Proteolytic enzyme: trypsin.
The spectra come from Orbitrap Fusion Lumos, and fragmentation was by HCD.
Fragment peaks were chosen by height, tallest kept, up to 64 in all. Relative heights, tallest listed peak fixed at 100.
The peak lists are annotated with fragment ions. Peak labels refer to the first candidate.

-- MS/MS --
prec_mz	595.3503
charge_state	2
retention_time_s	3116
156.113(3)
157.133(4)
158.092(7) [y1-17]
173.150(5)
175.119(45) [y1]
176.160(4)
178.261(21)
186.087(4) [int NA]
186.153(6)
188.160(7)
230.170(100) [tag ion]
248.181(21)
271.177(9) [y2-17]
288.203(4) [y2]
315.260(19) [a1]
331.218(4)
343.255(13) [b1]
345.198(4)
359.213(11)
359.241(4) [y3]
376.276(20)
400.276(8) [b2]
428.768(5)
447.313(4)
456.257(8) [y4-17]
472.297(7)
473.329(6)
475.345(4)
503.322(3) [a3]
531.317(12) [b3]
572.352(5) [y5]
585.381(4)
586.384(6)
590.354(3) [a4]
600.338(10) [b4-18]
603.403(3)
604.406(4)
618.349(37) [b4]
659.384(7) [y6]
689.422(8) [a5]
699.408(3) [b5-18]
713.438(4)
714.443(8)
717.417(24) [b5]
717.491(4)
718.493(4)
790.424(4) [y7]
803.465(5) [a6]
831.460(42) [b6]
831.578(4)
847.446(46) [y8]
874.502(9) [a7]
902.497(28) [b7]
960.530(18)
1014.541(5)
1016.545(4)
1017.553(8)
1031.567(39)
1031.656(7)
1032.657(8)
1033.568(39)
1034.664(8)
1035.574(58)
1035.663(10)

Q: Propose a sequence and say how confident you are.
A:
  [TMT6plex]-IGMSVNAIR, probability 99%